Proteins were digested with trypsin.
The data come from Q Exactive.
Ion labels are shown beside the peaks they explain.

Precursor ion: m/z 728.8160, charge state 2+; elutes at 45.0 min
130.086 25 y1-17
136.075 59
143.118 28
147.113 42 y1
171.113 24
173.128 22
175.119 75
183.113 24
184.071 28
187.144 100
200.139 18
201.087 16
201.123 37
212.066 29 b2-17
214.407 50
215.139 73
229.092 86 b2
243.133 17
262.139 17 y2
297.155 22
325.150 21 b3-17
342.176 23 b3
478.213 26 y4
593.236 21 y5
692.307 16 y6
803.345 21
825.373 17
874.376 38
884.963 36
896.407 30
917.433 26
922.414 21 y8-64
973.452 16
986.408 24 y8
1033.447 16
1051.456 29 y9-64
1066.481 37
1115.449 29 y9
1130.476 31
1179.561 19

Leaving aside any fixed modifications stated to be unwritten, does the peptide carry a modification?
Yes; oxidation on M6.

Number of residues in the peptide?
12 residues long.

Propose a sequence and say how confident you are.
{"NNIEFM[Oxidation]VDSEDK": 0.99}

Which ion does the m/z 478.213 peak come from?
What appears at m/z 478.213 is y4, namely the last 4 residues (SEDK), charge 1+.

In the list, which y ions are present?
y1, y2, y4, y5, y6, y8 and y9.